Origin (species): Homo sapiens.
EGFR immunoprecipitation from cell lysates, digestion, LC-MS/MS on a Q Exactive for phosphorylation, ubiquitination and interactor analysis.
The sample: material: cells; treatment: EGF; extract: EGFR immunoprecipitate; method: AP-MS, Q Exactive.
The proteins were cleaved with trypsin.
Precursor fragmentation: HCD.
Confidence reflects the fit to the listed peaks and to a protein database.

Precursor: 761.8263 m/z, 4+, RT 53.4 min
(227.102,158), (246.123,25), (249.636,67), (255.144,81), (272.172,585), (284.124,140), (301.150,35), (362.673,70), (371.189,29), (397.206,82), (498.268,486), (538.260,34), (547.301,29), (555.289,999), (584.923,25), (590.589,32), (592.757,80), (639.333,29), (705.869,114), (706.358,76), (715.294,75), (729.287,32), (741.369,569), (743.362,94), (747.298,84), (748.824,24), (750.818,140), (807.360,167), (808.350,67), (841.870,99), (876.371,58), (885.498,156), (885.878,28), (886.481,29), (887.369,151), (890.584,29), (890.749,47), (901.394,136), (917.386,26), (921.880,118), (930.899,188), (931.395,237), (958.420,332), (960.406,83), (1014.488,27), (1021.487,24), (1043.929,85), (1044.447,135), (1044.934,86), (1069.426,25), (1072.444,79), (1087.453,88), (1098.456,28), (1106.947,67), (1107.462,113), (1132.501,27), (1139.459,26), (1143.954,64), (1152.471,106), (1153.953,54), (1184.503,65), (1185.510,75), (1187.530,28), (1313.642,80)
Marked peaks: 272.17 = y2 | 498.27 = y4 | 249.64 = y4^2 | 555.29 = y5 | 741.37 = y6 | 371.19 = y6^2 | 901.39 = y7 | 958.42 = y8 | 1087.45 = y9 | 1184.50 = y10 | 592.76 = y10^2 | 808.35 = y14^2 | 584.92 = y15^3 | 747.30 = b7 | 1132.50 = b11 | 715.29 = b13^2 | 750.82 = b14^2 | 807.36 = b15^2 | 887.37 = b16^2 | 930.90 = b17^2 | 1043.93 = b19^2 | 1072.44 = b20^2 | 1152.47 = b21^2 | 255.14 = y2-17 | 538.26 = y5-17 | 362.67 = y6-17^2 | 729.29 = b7-18 | 921.88 = b17-18^2 | 1143.95 = b21-17^2 | 227.10 = int(PE) | 284.12 = int(PEG) | 931.40 = b17^2 M+1 | 1185.51 = y10 M+1
Putative peptide: GENSC[+57.0215]KATGQVC[+57.0215]HALC[+57.0215]SPEGC[+57.0215]WGPEPR [99%]
Chemical formula: C123H190N40O43S4
Monoisotopic mass: 3043.2793 Da
Precursor error: -1.1 ppm
Bond coverage: 15 of 26
Order not shown by the fragments: G1-A7, T8-V11, P24-E25, P26-R27